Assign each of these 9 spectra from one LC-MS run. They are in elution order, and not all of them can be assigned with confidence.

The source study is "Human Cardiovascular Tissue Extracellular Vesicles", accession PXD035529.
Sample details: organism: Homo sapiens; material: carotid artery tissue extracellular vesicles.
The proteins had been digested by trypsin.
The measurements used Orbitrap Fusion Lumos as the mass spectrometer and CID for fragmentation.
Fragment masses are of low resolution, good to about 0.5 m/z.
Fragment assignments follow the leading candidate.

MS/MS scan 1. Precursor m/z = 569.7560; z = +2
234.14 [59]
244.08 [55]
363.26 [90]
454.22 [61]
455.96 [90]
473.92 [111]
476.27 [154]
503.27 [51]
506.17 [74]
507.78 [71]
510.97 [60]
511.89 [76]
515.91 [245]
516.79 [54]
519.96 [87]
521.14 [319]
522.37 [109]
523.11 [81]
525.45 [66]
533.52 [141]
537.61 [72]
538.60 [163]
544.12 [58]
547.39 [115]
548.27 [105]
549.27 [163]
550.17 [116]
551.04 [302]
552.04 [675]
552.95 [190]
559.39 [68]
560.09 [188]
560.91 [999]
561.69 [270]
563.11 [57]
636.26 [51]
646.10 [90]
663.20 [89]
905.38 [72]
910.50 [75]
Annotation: 234.14 = y2; 363.26 = y3; 476.27 = y4; 560.91 = parent-H2O 2+; 646.10 = b6-NH3; 663.20 = b6; 905.38 = b8
Rank 1: M[Dioxidation]GDNNVIESK
Conf.: 0.35
Lower-ranked matches: other (confidence 0.65)
Neutral mass: 1137.497 Da

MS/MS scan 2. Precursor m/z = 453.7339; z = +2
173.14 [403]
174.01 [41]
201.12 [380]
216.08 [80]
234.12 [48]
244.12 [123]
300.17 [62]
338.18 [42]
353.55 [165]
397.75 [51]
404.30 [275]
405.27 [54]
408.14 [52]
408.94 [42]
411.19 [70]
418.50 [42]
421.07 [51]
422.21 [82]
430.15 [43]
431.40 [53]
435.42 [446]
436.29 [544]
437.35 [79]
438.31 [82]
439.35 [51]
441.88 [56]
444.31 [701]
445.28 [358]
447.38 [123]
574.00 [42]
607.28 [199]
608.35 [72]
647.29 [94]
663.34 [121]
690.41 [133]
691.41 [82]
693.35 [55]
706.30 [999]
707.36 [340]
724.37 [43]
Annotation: 173.14 = a2; 201.12 = b2; 244.12 = y2; 300.17 = b3; 353.55 = y6 2+; 444.31 = y4; 607.28 = y5; 608.35 = y5 M+1; 663.34 = b6; 706.30 = y6; 707.36 = y6 M+1
Rank 1: SLVM[Dioxidation]EAPK
Conf.: 0.90
Mods: dioxidation on M4; Matched intensity: 53%; Protein's organism: Homo sapiens; Neutral mass: 905.453 Da

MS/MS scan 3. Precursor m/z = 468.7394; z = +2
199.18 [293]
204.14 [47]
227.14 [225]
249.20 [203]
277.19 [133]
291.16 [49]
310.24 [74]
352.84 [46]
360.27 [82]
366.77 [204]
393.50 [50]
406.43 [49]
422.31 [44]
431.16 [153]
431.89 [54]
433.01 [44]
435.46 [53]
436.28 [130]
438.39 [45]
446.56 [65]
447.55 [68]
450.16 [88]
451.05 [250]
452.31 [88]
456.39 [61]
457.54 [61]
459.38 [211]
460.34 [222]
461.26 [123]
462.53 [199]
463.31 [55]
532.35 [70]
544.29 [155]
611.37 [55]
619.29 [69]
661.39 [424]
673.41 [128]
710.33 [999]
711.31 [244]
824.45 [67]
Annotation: no ion series assigned
Rank 1: no confident match
Neutral mass: 935.464 Da

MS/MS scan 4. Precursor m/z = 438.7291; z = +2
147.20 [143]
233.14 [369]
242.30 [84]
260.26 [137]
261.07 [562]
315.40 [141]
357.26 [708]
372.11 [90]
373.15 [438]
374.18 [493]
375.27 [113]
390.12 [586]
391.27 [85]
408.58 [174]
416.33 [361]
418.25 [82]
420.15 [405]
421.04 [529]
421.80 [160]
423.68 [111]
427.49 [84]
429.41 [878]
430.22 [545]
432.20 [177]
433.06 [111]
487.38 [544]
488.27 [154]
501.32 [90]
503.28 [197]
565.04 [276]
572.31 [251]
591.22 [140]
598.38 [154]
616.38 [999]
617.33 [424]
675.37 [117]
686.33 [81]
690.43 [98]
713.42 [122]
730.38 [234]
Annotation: 147.20 = y1; 233.14 = a2; 242.30 = y2-H2O; 260.26 = y2; 261.07 = b2; 357.26 = y6 2+ or y3-NH3; 372.11 = b3-H2O; 374.18 = y3; 375.27 = y3 M+1; 390.12 = b3; 391.27 = b3 M+1; 429.41 = parent-H2O 2+; 487.38 = y4; 488.27 = y4 M+1; 503.28 = b4; 598.38 = y5-H2O; 616.38 = y5; 713.42 = y6; 730.38 = b6
Rank 1: M[Dioxidation]PEINIK
Conf.: 0.85
Lower-ranked matches: other (confidence 0.15)
Mods: dioxidation on M1; Matched intensity: 58%; Protein's organism: Homo sapiens; Neutral mass: 875.444 Da

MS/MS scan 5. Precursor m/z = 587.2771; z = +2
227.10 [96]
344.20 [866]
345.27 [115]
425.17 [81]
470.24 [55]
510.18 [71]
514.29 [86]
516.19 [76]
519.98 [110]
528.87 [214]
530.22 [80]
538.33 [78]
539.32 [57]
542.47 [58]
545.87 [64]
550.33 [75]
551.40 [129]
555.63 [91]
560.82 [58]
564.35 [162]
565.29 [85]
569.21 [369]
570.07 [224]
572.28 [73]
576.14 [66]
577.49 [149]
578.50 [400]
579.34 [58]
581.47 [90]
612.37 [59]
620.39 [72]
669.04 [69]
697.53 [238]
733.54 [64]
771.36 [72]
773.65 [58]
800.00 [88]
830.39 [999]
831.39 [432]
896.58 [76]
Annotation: no ion series assigned
Rank 1: unassigned
Neutral mass: 1172.540 Da

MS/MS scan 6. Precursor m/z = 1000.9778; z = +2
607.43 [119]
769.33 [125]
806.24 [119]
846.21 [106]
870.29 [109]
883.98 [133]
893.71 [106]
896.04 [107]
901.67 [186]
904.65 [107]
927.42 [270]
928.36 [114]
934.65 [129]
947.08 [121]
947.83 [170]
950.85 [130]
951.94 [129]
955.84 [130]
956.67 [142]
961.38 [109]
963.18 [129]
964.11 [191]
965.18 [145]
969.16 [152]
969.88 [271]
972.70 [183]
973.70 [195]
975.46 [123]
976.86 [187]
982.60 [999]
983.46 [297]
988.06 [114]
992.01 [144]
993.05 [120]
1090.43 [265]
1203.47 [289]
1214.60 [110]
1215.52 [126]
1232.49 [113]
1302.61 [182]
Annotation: 769.33 = y7; 870.29 = y8; 927.42 = y9; 928.36 = y9 M+1; 992.01 = parent-H2O 2+; 1090.43 = y10; 1203.47 = y11; 1214.60 = b12-H2O; 1215.52 = b12-NH3; 1232.49 = b12; 1302.61 = y12
Rank 1: AIQDGTIVLM[Dioxidation]GTYDDGATK
Conf.: 0.40
Lower-ranked matches: RSYSQFTVAYLEMDYK (confidence 0.25); other (confidence 0.35)
Neutral mass: 1999.941 Da

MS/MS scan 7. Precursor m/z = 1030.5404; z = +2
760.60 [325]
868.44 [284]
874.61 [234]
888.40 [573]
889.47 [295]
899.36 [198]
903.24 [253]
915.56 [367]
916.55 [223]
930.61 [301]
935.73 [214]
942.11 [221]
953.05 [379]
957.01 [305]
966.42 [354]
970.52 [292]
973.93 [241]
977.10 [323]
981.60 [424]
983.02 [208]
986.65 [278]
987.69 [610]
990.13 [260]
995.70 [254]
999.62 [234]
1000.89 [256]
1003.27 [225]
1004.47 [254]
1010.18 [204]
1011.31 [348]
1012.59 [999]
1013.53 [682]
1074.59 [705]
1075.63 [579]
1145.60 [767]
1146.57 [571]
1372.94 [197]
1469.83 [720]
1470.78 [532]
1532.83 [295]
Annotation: 760.60 = y7; 888.40 = y8; 889.47 = y8 M+1; 915.56 = b8; 916.55 = b8 M+1; 930.61 = y17 2+; 970.52 = y9-NH3; 986.65 = b9; 987.69 = y9; 1074.59 = y10; 1075.63 = y10 M+1; 1145.60 = y11; 1146.57 = y11 M+1; 1372.94 = y13; 1469.83 = y14; 1470.78 = y14 M+1
Rank 1: TVLM[Dioxidation]NPNIASVQTNEVGLK
Conf.: 0.40
Lower-ranked matches: other (confidence 0.60)
Neutral mass: 2059.066 Da

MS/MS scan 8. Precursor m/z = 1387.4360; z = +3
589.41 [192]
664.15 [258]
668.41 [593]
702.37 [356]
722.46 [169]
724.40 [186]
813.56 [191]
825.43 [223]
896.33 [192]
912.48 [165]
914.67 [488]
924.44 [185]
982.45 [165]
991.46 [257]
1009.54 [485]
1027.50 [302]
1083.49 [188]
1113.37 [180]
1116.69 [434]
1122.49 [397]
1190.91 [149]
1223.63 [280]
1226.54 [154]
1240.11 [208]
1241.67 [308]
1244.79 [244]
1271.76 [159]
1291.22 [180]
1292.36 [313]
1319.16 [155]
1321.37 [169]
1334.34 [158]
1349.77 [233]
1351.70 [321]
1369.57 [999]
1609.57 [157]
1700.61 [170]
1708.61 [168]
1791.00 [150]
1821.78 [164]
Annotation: no ion series assigned
Rank 1: no reliable match
Neutral mass: 4159.286 Da

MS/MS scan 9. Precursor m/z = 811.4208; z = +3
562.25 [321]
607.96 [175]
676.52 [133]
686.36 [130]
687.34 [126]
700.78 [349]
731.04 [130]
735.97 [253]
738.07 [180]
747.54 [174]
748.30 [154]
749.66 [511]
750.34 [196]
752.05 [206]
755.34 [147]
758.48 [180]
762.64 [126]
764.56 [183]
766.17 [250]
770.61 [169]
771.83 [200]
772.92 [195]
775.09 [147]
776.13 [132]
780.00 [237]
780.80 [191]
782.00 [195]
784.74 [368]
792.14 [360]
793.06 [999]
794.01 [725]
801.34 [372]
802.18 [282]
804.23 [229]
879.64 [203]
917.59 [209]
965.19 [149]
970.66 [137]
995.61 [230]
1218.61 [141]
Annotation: 562.25 = y6; 607.96 = y12 2+; 749.66 = b13-H2O 2+; 758.48 = b13 2+; 804.23 = y8; 879.64 = b15 2+; 917.59 = y9; 1218.61 = b10
Rank 1: ILLM[Dioxidation]DLNEEDPTVLELGITGSK
Conf.: 0.35
Lower-ranked matches: other (confidence 0.65)
Neutral mass: 2431.241 Da